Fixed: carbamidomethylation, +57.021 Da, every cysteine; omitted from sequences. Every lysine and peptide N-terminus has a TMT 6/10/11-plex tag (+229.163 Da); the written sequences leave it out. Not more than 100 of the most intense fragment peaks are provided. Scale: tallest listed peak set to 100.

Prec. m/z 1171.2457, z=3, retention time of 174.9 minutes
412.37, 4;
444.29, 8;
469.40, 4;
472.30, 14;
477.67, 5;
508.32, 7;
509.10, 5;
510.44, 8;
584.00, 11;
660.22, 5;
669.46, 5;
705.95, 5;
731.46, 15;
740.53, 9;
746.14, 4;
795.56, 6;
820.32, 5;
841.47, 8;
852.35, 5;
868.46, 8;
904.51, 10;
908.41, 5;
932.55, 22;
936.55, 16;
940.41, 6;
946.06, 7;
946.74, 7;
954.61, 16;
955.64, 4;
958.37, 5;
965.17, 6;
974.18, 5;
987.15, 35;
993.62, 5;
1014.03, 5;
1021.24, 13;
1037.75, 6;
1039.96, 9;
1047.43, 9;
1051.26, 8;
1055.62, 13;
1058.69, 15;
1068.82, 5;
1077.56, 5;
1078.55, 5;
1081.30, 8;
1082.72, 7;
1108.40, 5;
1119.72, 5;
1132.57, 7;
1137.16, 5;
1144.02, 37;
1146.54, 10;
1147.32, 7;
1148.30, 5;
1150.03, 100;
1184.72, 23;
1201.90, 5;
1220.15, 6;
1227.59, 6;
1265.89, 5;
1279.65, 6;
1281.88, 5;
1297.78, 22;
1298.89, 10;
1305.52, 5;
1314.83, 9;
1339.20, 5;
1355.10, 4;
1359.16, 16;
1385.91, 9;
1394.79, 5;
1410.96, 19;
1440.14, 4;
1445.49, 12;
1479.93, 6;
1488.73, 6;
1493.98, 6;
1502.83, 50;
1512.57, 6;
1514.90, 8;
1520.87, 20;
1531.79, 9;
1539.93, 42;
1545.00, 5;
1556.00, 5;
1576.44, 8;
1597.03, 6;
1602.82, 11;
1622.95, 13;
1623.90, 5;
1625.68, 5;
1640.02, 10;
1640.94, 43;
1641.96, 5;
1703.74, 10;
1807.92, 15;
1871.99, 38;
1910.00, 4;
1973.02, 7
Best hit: NQPGNTLTEILETPATAQQEVDHATDM[Oxidation]VSR - 0.99
PTMs: oxidation on M27
Elemental formula: C143[13C]4H240N41[15N]O55S
Mass error: +1.5 ppm
Backbone bonds with an ion: 21 of 29
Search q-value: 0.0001
Observed mass: 3510.715 Da
Order taken from the database: N1-Q2, P3-N5, P14-A15, Q18-E20, V28-R30
Assigned peaks:
| m/z | ion |
|---|---|
| 508.32 | y4 |
| 795.56 | y7 |
| 932.55 | y8 |
| 1047.43 | y9 |
| 1146.54 | y10 |
| 1531.79 | y13 |
| 1602.82 | y14 |
| 1703.74 | y15 |
| 1871.99 | y17 |
| 1973.02 | y18 |
| 987.15 | y18(2+) |
| 1520.87 | y28(2+) |
| 472.30 | b2 |
| 740.53 | b5 |
| 841.47 | b6 |
| 954.61 | b7 |
| 1055.62 | b8 |
| 1184.72 | b9 |
| 1297.78 | b10 |
| 1410.96 | b11 |
| 1539.93 | b12 |
| 1640.94 | b13 |
| 1910.00 | b16 |
| 1359.16 | b23(2+) |
| 1394.79 | b24(2+) |
| 1445.49 | b25(2+) |
| 1502.83 | b26(2+) |
| 1576.44 | b27(2+) |
| 1220.15 | y22-18(2+) |
| 1622.95 | b13-18 |
| 946.74 | b16-18(2+) |
| 1281.88 | b22-18(2+) |
| 1385.91 | b24-18(2+) |
| 444.29 | a2 |
| 936.55 | y17(2+) or b7-18 |
| 1298.89 | b10 iso1 |
| 1641.96 | b13 iso1 |

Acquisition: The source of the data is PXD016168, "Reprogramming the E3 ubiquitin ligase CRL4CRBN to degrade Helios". Sample origin: Homo sapiens. The study develops small-molecule molecular glues that reprogram the CRL4-CRBN E3 ligase to degrade the Treg transcription factor Helios. Global proteomics in Jurkat cells treated with DMSO (triplicate) or 1 µM of compound ALV1 or ALV2 for 4 hours assesses degradation selectivity, with all conditions multiplexed in one TMT 11-plex pool analysed as 24 fractions. Sample conditions: run type: fraction series; strain: Jurkat; material: cells; health: T-cell acute lymphoblastic leukemia cell line; time: 4 hours; tmt channels: vehicle (DMSO) x3, ALV1 1 µM, ALV2 1 µM; fraction: 17. Enzyme: trypsin. Instrument used: Orbitrap Fusion Lumos. Fragmentation used: CID. Fragment masses are of low resolution, good to about 0.5 m/z.